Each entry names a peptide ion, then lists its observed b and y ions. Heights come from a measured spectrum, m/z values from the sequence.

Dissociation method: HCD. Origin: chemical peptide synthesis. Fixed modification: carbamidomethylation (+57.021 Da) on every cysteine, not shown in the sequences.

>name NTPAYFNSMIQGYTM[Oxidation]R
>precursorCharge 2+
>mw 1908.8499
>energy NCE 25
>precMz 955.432
[175.119 4] (y1)
[216.098 10] (b2)
[384.188 5] (b4)
[423.202 11] (y3)
[547.251 4] (b5)
[586.265 3] (y4)
[643.287 20] (y5)
[694.320 2] (b6)
[763.842 2] (y12^2+)
[771.345 22] (y6)
[847.887 100] (y14^2+)
[884.429 12] (y7)
[898.411 4] (y15^2+)
[1015.470 7] (y8)
[1102.502 13] (y9)
[1216.545 20] (y10)
[1267.578 2] (b11)
[1363.613 24] (y11)
[1526.677 9] (y12)
[1694.766 8] (y14)

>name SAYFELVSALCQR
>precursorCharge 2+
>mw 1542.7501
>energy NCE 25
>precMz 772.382
[159.076 3] (b2)
[175.119 5] (y1)
[303.178 7] (y2)
[322.140 29] (b3)
[367.684 1] (y6^2+)
[417.219 1] (y7^2+)
[463.208 33] (y3)
[469.208 9] (b4)
[473.761 1] (y8^2+)
[538.282 1] (y9^2+)
[576.292 31] (y4)
[598.251 17] (b5)
[611.816 3] (y10^2+)
[647.329 34] (y5)
[711.335 22] (b6)
[728.866 1] (y12^2+)
[734.361 100] (y6)
[810.403 11] (b7)
[833.430 51] (y7)
[897.435 3] (b8)
[946.514 28] (y8)
[968.472 1] (b9)
[1075.556 20] (y9)
[1081.556 1] (b10)
[1222.625 11] (y10)
[1241.587 1] (b11)
[1369.646 1] (b12)
[1385.688 1] (y11)

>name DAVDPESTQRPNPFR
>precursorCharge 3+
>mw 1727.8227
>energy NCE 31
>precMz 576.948
[175.119 6] (y1)
[187.071 15] (b2)
[286.140 4] (b3)
[401.167 2] (b4)
[419.240 1] (y3)
[457.751 1] (y7^2+)
[508.275 1] (y8^2+)
[551.791 12] (y9^2+)
[616.313 6] (y10^2+)
[630.336 2] (y5)
[664.839 100] (y11^2+)
[722.352 30] (y12^2+)
[771.887 12] (y13^2+)
[807.405 1] (y14^2+)

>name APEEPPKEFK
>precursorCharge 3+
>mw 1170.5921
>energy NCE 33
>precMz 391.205
[147.113 36] (y1)
[169.097 11] (b2)
[294.181 46] (y2)
[298.140 2] (b3)
[324.689 8] (y5^2+)
[373.216 79] (y6^2+)
[423.224 18] (y3)
[427.182 2] (b4)
[437.737 1] (y7^2+)
[502.258 10] (y8^2+)
[550.785 9] (y9^2+)
[551.319 14] (y4)
[648.372 51] (y5)
[745.424 100] (y6)
[874.467 5] (y7)
[1003.509 7] (y8)

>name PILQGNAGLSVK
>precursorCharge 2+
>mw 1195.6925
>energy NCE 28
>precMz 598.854
[147.113 9] (y1)
[211.144 87] (b2)
[246.181 4] (y2)
[324.228 30] (b3)
[333.213 10] (y3)
[437.243 3] (y9^2+)
[446.297 2] (y4)
[452.287 16] (b4)
[493.785 16] (y10^2+)
[503.319 6] (y5)
[509.308 1] (b5)
[550.327 3] (y11^2+)
[574.356 6] (y6)
[623.351 2] (b6)
[688.399 6] (y7)
[694.388 2] (b7)
[745.420 52] (y8)
[751.410 1] (b8)
[864.494 3] (b9)
[873.479 47] (y9)
[951.526 4] (b10)
[986.563 100] (y10)
[1050.594 1] (b11)
[1099.647 10] (y11)

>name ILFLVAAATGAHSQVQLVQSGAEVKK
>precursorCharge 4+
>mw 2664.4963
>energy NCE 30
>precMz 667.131
[147.113 26] (y1)
[227.175 100] (b2)
[275.208 20] (y2)
[374.244 50] (b3)
[423.738 3] (y8^2+)
[487.328 8] (b4)
[503.319 7] (y4)
[574.356 3] (y5)
[593.843 3] (y11^2+)
[631.377 20] (y6)
[718.409 44] (y7)
[819.452 15] (y15^2+)
[846.468 48] (y8)
[883.481 15] (y17^2+)
[934.005 19] (y18^2+)
[945.536 32] (y9)
[969.524 25] (y19^2+)
[1005.042 22] (y20^2+)
[1040.561 45] (y21^2+)
[1058.620 16] (y10)
[1090.095 15] (y22^2+)
[1186.679 4] (y11)

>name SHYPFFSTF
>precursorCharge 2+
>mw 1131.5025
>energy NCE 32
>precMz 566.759
[166.086 66] (y1)
[225.098 51] (b2)
[267.134 41] (y2)
[354.166 3] (y3)
[388.162 100] (b3)
[390.179 2] (b6^2+)
[433.695 1] (b7^2+)
[485.214 3] (b4)
[632.283 36] (b5)
[779.351 26] (b6)
[866.383 9] (b7)
[967.431 4] (b8)

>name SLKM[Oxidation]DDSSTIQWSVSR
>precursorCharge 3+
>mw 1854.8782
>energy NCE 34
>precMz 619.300
[175.119 25] (y1)
[201.123 17] (b2)
[262.151 16] (y2)
[329.218 2] (b3)
[361.219 14] (y3)
[397.173 5] (b7^2+)
[448.251 60] (y4)
[591.281 8] (b5)
[634.331 100] (y5)
[706.308 8] (b6)
[762.389 78] (y6)
[793.340 8] (b7)
[797.875 10] (b14^2+)
[875.473 13] (y7)
[880.372 4] (b8)
[976.521 4] (y8)
[981.419 8] (b9)
[1094.503 4] (b10)
[1222.562 3] (b11)